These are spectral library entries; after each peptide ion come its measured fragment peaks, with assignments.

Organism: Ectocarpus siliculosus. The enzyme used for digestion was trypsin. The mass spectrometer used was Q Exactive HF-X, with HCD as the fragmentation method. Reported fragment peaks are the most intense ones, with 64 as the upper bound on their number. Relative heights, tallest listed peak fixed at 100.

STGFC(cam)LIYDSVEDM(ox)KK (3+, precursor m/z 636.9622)
* 133.04 13 imm C(cam)
* 136.08 100 imm Y
* 143.08 21
* 147.11 15 y(1)+
* 159.11 59
* 161.09 28 a(2)+
* 171.08 15 b(2)-H2O+
* 174.08 12
* 175.12 14
* 177.10 13
* 183.15 8
* 187.11 16
* 189.09 19 b(2)+
* 197.13 9
* 199.18 9
* 202.11 21
* 228.10 14 b(3)-H2O+
* 233.11 24
* 235.14 28
* 246.13 16
* 263.14 27
* 274.12 22
* 284.68 8
* 365.13 27 internal GFC(cam)
* 365.18 9
* 387.20 18 internal C(cam)LI
* 431.71 10
* 434.22 9
* 460.22 17
* 461.22 10
* 478.21 12 internal GFC(cam)L
* 491.24 58
* 532.26 14
* 562.28 74
* 564.31 8
* 571.39 13
* 585.28 9
* 612.26 10
* 666.31 14 y(5)+
* 675.36 41
* 741.43 10
* 758.86 11 y(12)++
* 765.38 10 y(6)+
* 788.43 10
* 789.35 14
* 798.48 13
* 822.38 12
* 843.32 8
* 845.47 9
* 852.41 15 y(7)+
* 860.36 16
* 861.37 18
* 863.00 47
* 878.36 12
* 904.43 8
* 919.43 24
* 932.43 9
* 967.44 19 y(8)+
* 968.42 8
* 971.55 9
* 990.44 9
* 1066.50 15 y(9)-CH4SO+
* 1130.51 34 y(9)+
* 1243.58 13 b(11)+
Est. probability: 99%

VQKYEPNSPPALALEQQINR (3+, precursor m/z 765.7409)
* 175.12 7 y(1)+
* 210.03 7
* 212.10 5
* 228.13 8 b(2)+
* 234.09 5
* 243.13 4
* 248.11 13
* 262.09 12
* 276.10 8
* 289.16 6 y(2)+
* 402.24 5 y(3)+
* 404.20 9
* 411.69 8
* 460.22 51
* 461.22 16
* 467.23 23
* 475.23 5
* 516.23 11
* 530.31 7 y(4)+
* 554.74 9
* 561.72 5
* 562.27 13
* 568.73 12
* 576.28 6
* 603.26 6
* 625.27 5
* 648.34 10 b(5)+
* 658.36 15 y(5)+
* 675.38 30 y(12)++
* 719.33 5
* 725.33 7
* 770.37 5 y(6)-NH3+
* 787.41 24 y(6)+
* 791.34 5
* 815.34 7
* 822.38 29
* 833.37 5
* 836.40 12
* 847.39 5
* 861.36 6
* 900.49 24 y(7)+
* 918.42 6
* 919.43 100
* 932.95 4
* 933.45 34
* 946.46 9 b(8)+
* 962.41 8
* 971.53 23 y(8)+
* 1011.46 21
* 1018.47 23
* 1030.47 7
* 1031.44 7
* 1048.47 8
* 1084.61 9 y(9)+
* 1103.49 16
* 1117.51 8
* 1136.46 11
* 1155.65 5 y(10)+
* 1249.54 7
* 1252.70 18 y(11)+
* 1350.57 7
* 1364.57 11
* 1365.59 5
* 1378.59 25
Est. probability: 99%

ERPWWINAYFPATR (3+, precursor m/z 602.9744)
* 129.10 7
* 130.07 20
* 136.08 40 imm Y
* 143.09 4
* 158.09 8 y(1)-NH3+
* 159.09 17 imm W
* 175.12 15 y(1)+
* 186.09 7 internal NA
* 187.09 4
* 201.12 8
* 202.11 15
* 207.11 4
* 215.25 4
* 222.63 20 y(4)++
* 228.13 7 internal IN
* 229.12 4
* 259.14 3 y(2)-NH3+
* 269.12 10 b(2)-NH3+
* 271.12 4
* 283.14 7
* 284.14 7 internal PW
* 284.19 3
* 284.68 5
* 286.15 11 b(2)+
* 296.16 6 y(5)++
* 299.17 3 internal INA
* 347.20 9 y(3)+
* 349.15 5 internal NAY
* 355.18 6
* 364.19 17
* 369.18 5 b(5)-H2O++
* 378.19 5 b(5)++
* 427.23 13 y(4)-NH3+
* 434.73 4 b(6)++
* 444.26 100 y(4)+
* 470.22 3 internal PWW
* 485.28 4
* 491.75 6 b(7)++
* 527.27 12 b(8)++
* 541.29 4 a(4)+
* 551.27 4 b(4)-H2O+
* 569.28 13 b(4)+
* 574.30 5 y(5)-NH3+
* 591.32 60 y(5)+
* 626.30 4
* 727.37 17 a(5)+
* 737.35 4 b(5)-H2O+
* 739.39 6
* 754.39 50 y(6)+
* 755.37 64 b(5)+
* 825.42 26 y(7)+
* 840.45 12 a(6)+
* 868.44 19 b(6)+
* 873.39 4
* 922.45 4 y(8)-NH3+
* 939.47 47 y(8)+
* 950.43 3
* 982.48 11 b(7)+
* 1025.53 11 a(8)+
* 1052.54 4 y(9)+
* 1053.53 17 b(8)+
* 1188.59 6 a(9)+
* 1199.56 5 b(9)-NH3+
* 1216.59 9 b(9)+
Est. probability: 99%

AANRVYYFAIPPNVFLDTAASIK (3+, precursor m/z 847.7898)
* 175.12 4
* 183.15 5 internal IP-CO
* 186.12 3
* 201.12 5 y(4)-NH3++
* 202.11 3
* 211.14 3 internal IP
* 212.10 5 internal PN
* 216.10 3
* 226.12 3
* 229.12 5 internal LD
* 234.14 4
* 249.12 3
* 260.19 5 y(2)+
* 286.14 3
* 302.26 5
* 334.14 7
* 346.15 7
* 347.23 5 y(3)+
* 408.22 6 internal PPNV
* 479.25 6
* 489.30 4 y(5)+
* 493.25 7 b(8)++
* 511.25 4
* 558.29 3
* 590.35 5 y(6)+
* 638.35 9 y(12)++
* 668.37 5 internal PPNVFL
* 675.36 6 b(6)+
* 686.88 100 y(13)++
* 692.35 6
* 725.43 3
* 746.41 4
* 783.40 4
* 789.38 4
* 818.43 4
* 838.42 10 b(7)+
* 839.41 7
* 856.47 7
* 857.48 18
* 919.41 4
* 923.42 3
* 955.47 4
* 965.53 9 y(9)+
* 972.49 3
* 974.51 5
* 985.48 10 b(8)+
* 1001.50 4
* 1028.52 9
* 1056.53 40 b(9)+
* 1070.50 5
* 1095.54 3
* 1113.56 5
* 1119.58 3
* 1123.53 4
* 1141.61 35 a(10)+
* 1143.60 7
* 1169.61 53 b(10)+
* 1171.60 11
* 1184.58 5
* 1275.69 11 y(12)+
* 1276.68 8
* 1280.63 5
* 1372.74 29 y(13)+
* 1374.72 9
Est. probability: 99%

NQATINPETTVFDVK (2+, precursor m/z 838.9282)
* 120.08 5 imm F
* 129.10 8 y(1)-H2O+
* 130.09 4 y(1)-NH3+
* 132.08 35
* 136.08 6
* 147.11 8 y(1)+
* 159.09 4
* 173.09 3 internal AT
* 175.12 3
* 184.07 4
* 187.14 4
* 198.09 4
* 209.06 10
* 215.11 3 a(2)+
* 226.08 33 b(2)-NH3+
* 228.13 4 internal IN
* 243.11 100 b(2)+
* 246.18 15 y(2)+
* 268.17 6
* 272.17 7
* 279.11 3
* 280.09 4
* 283.14 6
* 296.14 4 b(3)-H2O+
* 297.12 12 b(3)-NH3+
* 311.14 3
* 314.15 49 b(3)+
* 328.15 4 internal PET
* 361.21 7 y(3)+
* 363.13 4
* 370.17 5
* 380.16 12
* 381.14 4
* 382.21 3
* 397.18 49 b(4)-H2O+
* 398.17 13
* 415.19 25 b(4)+
* 465.25 3
* 482.27 4
* 493.24 7
* 508.28 21 y(4)+
* 510.27 24 b(5)-H2O+
* 518.28 3 y(9)++
* 525.23 4
* 528.27 7 b(5)+
* 607.35 6 y(5)+
* 624.30 10
* 625.30 6 b(6)-NH3+
* 642.31 7
* 708.39 7 y(6)+
* 790.36 13
* 809.44 10 y(7)+
* 810.92 4
* 889.43 4
* 904.41 5
* 938.48 4 y(8)+
* 968.48 3
* 1017.52 4 y(9)-H2O+
* 1035.54 67 y(9)+
* 1132.56 6 y(10)-NH3+
* 1149.58 43 y(10)+
* 1262.66 17 y(11)+
* 1363.71 18 y(12)+
* 1434.75 17 y(13)+
Est. probability: 99%

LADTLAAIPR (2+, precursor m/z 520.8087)
* 72.08 29
* 73.05 4
* 84.05 11
* 84.08 24
* 86.10 100 imm L/I
* 91.06 6
* 101.07 6
* 102.06 10
* 110.07 10
* 120.08 32
* 123.12 16
* 129.10 30
* 130.09 7
* 136.08 40
* 143.09 6
* 143.12 10
* 147.11 9
* 149.05 17
* 157.13 26 a(2)+
* 167.06 27
* 168.06 9
* 171.11 5
* 175.12 13 y(1)+
* 184.13 5
* 185.13 18 b(2)+
* 199.11 5
* 199.18 6
* 201.12 5
* 202.11 19
* 217.08 6
* 223.06 5
* 239.10 6
* 244.09 5
* 255.14 5 y(2)-NH3+
* 272.17 11 y(2)+
* 281.05 9
* 284.19 6
* 284.68 7
* 299.06 53
* 300.15 7 b(3)+
* 301.06 23
* 344.98 9
* 345.98 9
* 346.98 6
* 359.03 5
* 360.03 7
* 369.19 9
* 383.19 5 b(4)-H2O+
* 385.26 5 y(3)+
* 401.20 6 b(4)+
* 416.04 14
* 417.04 9
* 449.19 7
* 456.29 14 y(4)+
* 463.21 7
* 485.29 5
* 527.33 31 y(5)+
* 544.77 7
* 578.32 4
* 585.28 8
* 612.25 5
* 640.42 11 y(6)+
* 741.46 7 y(7)+
* 856.49 15 y(8)+
Est. probability: 99%